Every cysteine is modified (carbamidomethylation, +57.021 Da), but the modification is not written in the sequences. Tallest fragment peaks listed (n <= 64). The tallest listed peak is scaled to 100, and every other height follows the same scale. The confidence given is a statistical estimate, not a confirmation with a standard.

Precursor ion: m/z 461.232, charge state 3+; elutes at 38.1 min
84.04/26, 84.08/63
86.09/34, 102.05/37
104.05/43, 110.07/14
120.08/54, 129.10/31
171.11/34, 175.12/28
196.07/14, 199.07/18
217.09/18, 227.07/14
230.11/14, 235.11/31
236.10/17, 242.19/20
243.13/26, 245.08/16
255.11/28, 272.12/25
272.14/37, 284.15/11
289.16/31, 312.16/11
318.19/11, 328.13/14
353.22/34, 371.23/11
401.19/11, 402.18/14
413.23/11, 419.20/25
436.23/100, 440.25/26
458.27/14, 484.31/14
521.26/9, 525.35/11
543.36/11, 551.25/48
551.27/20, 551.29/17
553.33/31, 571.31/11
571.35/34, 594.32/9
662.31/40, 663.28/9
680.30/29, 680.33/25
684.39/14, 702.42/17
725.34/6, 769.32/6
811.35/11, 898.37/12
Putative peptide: KLELSMEDFNR (0.99)
Formula: C59H96N16O20S
Calculated monoisotopic mass: 1380.6708 Da
Bonds covered: 9 of 10
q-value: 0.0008
Neutral mass: 1380.674 Da
Fragment annotation:
84.04/26 imm E-H2O, 84.08/63 imm K-NH3
86.09/34 imm L/I, 102.05/37 imm E
104.05/43 unknown, 110.07/14 unknown
120.08/54 imm F, 129.10/31 unknown
171.11/34 unknown, 175.12/28 y1
196.07/14 unknown, 199.07/18 unknown
217.09/18 unknown, 227.07/14 unknown
230.11/14 unknown, 235.11/31 unknown
236.10/17 unknown, 242.19/20 b2
243.13/26 int LE, 245.08/16 unknown
255.11/28 unknown, 272.12/25 unknown
272.14/37 y2-NH3, 284.15/11 unknown
289.16/31 y2, 312.16/11 unknown
318.19/11 unknown, 328.13/14 unknown
353.22/34 b3-H2O, 371.23/11 b3
401.19/11 unknown, 402.18/14 unknown
413.23/11 unknown, 419.20/25 y3-NH3
436.23/100 y3, 440.25/26 unknown
458.27/14 unknown, 484.31/14 b4
521.26/9 unknown, 525.35/11 unknown
543.36/11 a5, 551.25/48 y4
551.27/20 unknown, 551.29/17 unknown
553.33/31 b5-H2O, 571.31/11 unknown
571.35/34 b5, 594.32/9 unknown
662.31/40 unknown, 663.28/9 y5-NH3
680.30/29 y5, 680.33/25 unknown
684.39/14 b6-H2O, 702.42/17 unknown
725.34/6 unknown, 769.32/6 unknown
811.35/11 y6, 898.37/12 y7

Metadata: Sample details: organism: Helicobacter pylori. Proteolysis was carried out with trypsin.